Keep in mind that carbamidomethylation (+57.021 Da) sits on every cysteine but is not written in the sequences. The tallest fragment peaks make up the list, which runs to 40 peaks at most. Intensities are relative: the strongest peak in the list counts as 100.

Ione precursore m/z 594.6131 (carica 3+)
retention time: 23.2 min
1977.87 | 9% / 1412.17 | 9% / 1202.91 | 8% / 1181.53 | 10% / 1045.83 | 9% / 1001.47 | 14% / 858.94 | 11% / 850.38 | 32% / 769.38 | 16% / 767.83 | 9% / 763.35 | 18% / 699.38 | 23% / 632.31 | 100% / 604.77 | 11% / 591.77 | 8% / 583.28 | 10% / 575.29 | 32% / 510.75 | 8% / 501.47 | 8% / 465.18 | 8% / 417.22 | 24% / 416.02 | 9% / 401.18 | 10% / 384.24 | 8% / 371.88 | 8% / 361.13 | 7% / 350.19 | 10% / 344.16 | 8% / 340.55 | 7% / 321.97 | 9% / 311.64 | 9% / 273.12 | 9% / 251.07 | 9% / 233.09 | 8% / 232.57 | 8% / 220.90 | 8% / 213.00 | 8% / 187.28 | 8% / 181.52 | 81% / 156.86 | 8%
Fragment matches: 273.12 internal-SQG, 344.16 internal-SQGA, 417.22 y5, 575.29 y7, 583.28 b7-H2O, 632.31 y8, 763.35 y9, 769.38 b9, 850.38 y10, 1001.47 b11-H2O, 1181.53 y13
Proposed sequence: VSQGASAPAYSMGGTGAGGR
P(correct): 90%
Mods: none | Matched intensity: 45% | Backbone bonds with an ion: 7 of 19 | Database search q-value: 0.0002 | Organism: Chlamydomonas reinhardtii | Precursor neutral mass: 1780.817 Da

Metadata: Taxonomy: Chlamydomonas reinhardtii. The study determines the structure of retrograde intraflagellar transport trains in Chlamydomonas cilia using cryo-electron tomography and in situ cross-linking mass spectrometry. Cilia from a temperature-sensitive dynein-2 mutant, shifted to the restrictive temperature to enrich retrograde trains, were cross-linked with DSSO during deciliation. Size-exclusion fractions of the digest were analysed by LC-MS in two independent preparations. Experimental condition: strain: CC-4422 (dhc1b-3, mt+); genotype: dhc1b-3 temperature-sensitive dynein-2 heavy chain mutant; material: cilia; treatment: 34 °C for 10 hours, in situ DSSO cross-linking; medium: Tris-acetate-phosphate (TAP); extract: DSSO cross-linked peptides, size exclusion chromatography fraction; fraction: SEC C4. The digestion used trypsin. The measurements were made on Orbitrap Eclipse.